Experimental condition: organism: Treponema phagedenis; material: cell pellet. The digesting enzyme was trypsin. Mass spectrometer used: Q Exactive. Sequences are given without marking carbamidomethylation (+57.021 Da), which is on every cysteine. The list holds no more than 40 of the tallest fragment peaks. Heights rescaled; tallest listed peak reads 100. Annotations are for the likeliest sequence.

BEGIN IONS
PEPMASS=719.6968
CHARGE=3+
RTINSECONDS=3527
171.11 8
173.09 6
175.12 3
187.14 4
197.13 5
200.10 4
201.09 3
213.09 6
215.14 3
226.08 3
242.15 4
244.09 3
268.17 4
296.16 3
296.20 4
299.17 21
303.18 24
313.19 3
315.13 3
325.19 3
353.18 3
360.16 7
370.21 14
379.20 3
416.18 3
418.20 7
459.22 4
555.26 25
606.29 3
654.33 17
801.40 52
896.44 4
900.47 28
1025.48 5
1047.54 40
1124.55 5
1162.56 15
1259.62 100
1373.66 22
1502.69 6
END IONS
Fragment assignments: y1 +R 175.12, y3 +GA 303.18, y4 +D 418.20, y5 +H 555.26, y6 +V 654.33, y7 +F 801.40, y8 +V 900.47, y9 +F 1047.54, y10 +D 1162.56, y11 +P 1259.62, y12 +N 1373.66, y13 +E 1502.69, b2 +GL 171.11, b3 +Q 299.17, b4 +A 370.21, b4-NH3 353.18, int(TA) 173.09, int(LT-CO) 187.14, int(LT-H2O) 197.13, int(QA) 200.10, int(AE) 201.09, int(PD) 213.09, int(LT) 215.14, int(EN-H2O) 226.08, int(LQ) 242.15, int(EN) 244.09, int(LQA) 313.19, int(AEN) 315.13, int(PDF) 360.16, int(TAEN) 416.18, int(PDFV) 459.22, int(PDFVF) 606.29
ID: GLQALTAENPDFVFVHDGAR
Posterior probability: 99%
Modified residues: none; Molecular formula: C96H145N27O30; Calculated mass: 2156.0651 Da; Cleavages seen: 15 of 19; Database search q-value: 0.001; Protein: 2-C-methyl-D-erythritol 4-phosphate cytidylyltransferase (FUT82_12315, A0A0B7GS23); Position in protein: 101-120; Stretches of unproven order: G1-L2, L5-A7, G18-A19